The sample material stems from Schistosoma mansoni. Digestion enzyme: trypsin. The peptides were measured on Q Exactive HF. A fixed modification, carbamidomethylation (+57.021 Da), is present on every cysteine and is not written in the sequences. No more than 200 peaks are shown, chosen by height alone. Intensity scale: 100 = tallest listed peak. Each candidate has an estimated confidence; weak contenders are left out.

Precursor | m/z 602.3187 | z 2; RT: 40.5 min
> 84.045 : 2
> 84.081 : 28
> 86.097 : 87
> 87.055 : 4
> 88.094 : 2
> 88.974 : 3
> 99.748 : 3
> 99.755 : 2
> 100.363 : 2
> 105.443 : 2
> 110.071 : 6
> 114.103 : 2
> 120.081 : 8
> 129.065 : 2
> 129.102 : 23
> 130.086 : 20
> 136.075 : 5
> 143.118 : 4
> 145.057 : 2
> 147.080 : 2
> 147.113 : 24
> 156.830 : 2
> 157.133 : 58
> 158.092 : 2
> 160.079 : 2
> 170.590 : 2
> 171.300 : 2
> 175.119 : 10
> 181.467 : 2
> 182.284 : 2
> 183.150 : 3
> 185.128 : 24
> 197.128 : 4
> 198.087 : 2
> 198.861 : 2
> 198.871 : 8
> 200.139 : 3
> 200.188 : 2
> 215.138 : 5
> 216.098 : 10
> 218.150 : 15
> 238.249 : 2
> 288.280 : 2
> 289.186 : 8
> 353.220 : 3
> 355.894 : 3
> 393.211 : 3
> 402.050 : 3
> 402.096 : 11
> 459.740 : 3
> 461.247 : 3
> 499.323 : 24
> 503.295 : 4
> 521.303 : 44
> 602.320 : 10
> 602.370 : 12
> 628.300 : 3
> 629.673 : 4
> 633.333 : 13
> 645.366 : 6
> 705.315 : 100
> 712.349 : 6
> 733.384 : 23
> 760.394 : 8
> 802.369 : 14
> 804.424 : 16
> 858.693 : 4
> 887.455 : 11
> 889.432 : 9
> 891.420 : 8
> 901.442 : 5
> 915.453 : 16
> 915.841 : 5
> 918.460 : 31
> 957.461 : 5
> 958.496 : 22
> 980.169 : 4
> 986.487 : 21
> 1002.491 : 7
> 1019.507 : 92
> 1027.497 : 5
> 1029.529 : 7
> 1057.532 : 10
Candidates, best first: {"AITNAPDPLAAK, carrying a sodium ion in place of a proton (+21.982 Da) at an undetermined site": "90%"}
Peak assignments: 147.113 is y1 | 218.150 is y2 | 289.186 is y3 | 499.323 is y5 | 733.384 is y7 | 804.424 is y8 | 918.460 is y9 | 459.740 is y9²⁺ | 1019.507 is y10 | 185.128 is b2 | 705.315 is b7 | 802.369 is b8 | 915.453 is b9 | 986.487 is b10 | 1057.532 is b11 | 129.102 is y1-H2O | 130.086 is y1-NH3 | 200.139 is y2-H2O | 901.442 is y9-NH3 | 1002.491 is y10-NH3 | 157.133 is a2 | 887.455 is a9 | 958.496 is a10 | 1029.529 is a11 | 602.320 is p²⁺ | 197.128 is internal IT-H2O | 198.087 is internal TN-H2O | 215.138 is internal IT | 216.098 is internal TN | 353.220 is internal PLAA | 84.081 is immonium K-NH3 | 86.097 is immonium L/I | 87.055 is immonium N